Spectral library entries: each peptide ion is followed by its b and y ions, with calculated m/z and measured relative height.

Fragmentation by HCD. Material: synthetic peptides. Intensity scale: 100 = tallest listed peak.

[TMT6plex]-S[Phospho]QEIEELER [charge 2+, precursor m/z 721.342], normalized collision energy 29
175.119  100.0 [y1],
304.162  10.0 [y2],
397.169  40.0 [b1],
417.246  44.0 [y3],
525.227  3.0 [b2],
546.288  36.0 [y4],
654.270  22.0 [b3],
675.331  22.0 [y5],
767.354  18.0 [b4],
788.415  27.0 [y6],
896.396  17.0 [b5],
917.457  13.0 [y7],
1025.439  15.0 [b6],
1045.516  22.0 [y8],
1138.523  7.0 [b7],
1267.566  8.0 [b8]

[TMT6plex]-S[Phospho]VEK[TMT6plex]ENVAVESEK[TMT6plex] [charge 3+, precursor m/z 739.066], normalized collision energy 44
376.276  100.0 [y1],
397.169  20.0 [b1],
491.772  3.0 [b4^2],
505.318  22.0 [y2],
592.350  52.0 [y3],
613.315  13.0 [b6^2],
625.280  3.0 [b3],
662.849  4.0 [b7^2],
721.393  36.0 [y4],
820.461  20.0 [y5],
891.498  24.0 [y6],
990.567  11.0 [y7],
1104.610  5.0 [y8]

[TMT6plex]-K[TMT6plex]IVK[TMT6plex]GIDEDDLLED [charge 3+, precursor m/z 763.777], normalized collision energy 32
134.045  5.7 [y1],
263.087  5.7 [y2],
294.218  1.9 [b1^2],
350.760  1.9 [b2^2],
376.171  3.8 [y3],
400.294  1.9 [b3^2],
578.923  5.7 [b4^2],
587.428  1.9 [b1],
663.976  3.8 [b6^2],
721.489  18.9 [b7^2],
786.010  3.8 [b8^2],
843.524  11.3 [b9^2],
901.037  100.0 [b10^2],
957.579  56.6 [b11^2],
1014.121  17.0 [b12^2]

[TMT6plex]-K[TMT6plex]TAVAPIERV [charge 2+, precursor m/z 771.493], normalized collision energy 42
274.187  40.0 [y2],
403.230  5.0 [y3],
465.313  100.0 [b5^2],
513.839  23.0 [b6^2],
570.381  22.0 [b7^2],
587.428  35.0 [b1],
613.367  22.0 [y5],
634.903  16.0 [b8^2],
684.404  21.0 [y6],
688.476  18.0 [b2],
712.953  17.0 [b9^2],
759.513  42.0 [b3],
783.472  8.0 [y7],
854.509  13.0 [y8],
858.581  51.0 [b4],
929.618  51.0 [b5],
955.557  31.0 [y9],
1139.755  7.0 [b7],
1268.798  14.0 [b8]

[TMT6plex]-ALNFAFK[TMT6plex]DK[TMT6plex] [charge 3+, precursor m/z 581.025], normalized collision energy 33
301.207  44.0 [b1],
376.276  100.0 [y1],
414.291  25.0 [b2],
424.784  12.0 [y3^2],
491.303  22.0 [y2],
498.318  23.0 [y4^2],
528.334  28.0 [b3],
533.837  26.0 [y5^2],
607.371  32.0 [y6^2],
625.887  27.0 [b7^2],
664.392  33.0 [y7^2],
675.403  16.0 [b4],
683.400  86.0 [b8^2],
720.934  45.0 [y8^2],
746.440  14.0 [b5],
848.561  5.0 [y3],
893.508  3.0 [b6],
995.629  6.0 [y4]

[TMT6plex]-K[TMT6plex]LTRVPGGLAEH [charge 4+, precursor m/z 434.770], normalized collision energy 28
156.077  42.0 [y1],
285.119  1.0 [y2],
294.218  1.0 [b1^2],
319.892  3.0 [b4^3],
340.672  3.0 [y7^2],
350.760  1.0 [b2^2],
356.156  1.0 [y3],
423.280  4.0 [b8^3],
460.975  7.0 [b9^3],
484.654  25.0 [b10^3],
527.668  100.0 [b11^3],
583.283  1.0 [y6],
634.416  2.0 [b8^2],
680.336  2.0 [y7],
690.958  5.0 [b9^2],
726.477  7.0 [b10^2]